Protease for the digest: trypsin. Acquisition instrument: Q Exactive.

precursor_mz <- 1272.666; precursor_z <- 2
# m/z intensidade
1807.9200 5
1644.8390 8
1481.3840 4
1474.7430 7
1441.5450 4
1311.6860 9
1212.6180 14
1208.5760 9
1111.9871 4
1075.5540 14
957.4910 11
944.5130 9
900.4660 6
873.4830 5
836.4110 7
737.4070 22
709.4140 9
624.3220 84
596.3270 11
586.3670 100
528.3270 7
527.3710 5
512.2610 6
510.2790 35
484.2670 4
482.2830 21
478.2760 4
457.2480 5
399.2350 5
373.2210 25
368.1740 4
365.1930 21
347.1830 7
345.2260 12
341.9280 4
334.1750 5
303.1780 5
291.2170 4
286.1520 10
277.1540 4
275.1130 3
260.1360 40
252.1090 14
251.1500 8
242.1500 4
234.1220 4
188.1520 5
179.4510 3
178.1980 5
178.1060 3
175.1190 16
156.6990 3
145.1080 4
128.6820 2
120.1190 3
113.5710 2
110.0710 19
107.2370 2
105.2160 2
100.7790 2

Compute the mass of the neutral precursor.
A neutral mass of 2543.317 Da follows from (m/z − 1.00728) × 2.

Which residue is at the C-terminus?
Arginine [R].

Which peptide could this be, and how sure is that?
(itraq4)-DIHNIYGLYVHMATADGLIQR, 0.99

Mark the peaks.
- H immonium, 110.0710
- intact tag, 145.1080
- y1, 175.1190
- int(IQ), 242.1500
- int(IH), 251.1500
- int(HN), 252.1090
- b1, 260.1360
- int(IY), 277.1540
- y2-NH3, 286.1520
- y2, 303.1780
- int(IYG), 334.1750
- a2, 345.2260
- int(IHN), 365.1930
- int(VHM), 368.1740
- b2, 373.2210
- y3-NH3, 399.2350
- int(IHNI), 478.2760
- a3, 482.2830
- b3, 510.2790
- y5, 586.3670
- a4, 596.3270
- b4, 624.3220
- a5, 709.4140
- b5, 737.4070
- y8, 873.4830
- b6, 900.4660
- y9, 944.5130
- b7, 957.4910
- y10, 1075.5540
- y11, 1212.6180
- y12, 1311.6860
- y13, 1474.7430
- y15, 1644.8390
- y16, 1807.9200

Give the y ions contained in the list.
y1, y2, y5, y8, y9, y10, y11, y12, y13, y15 and y16.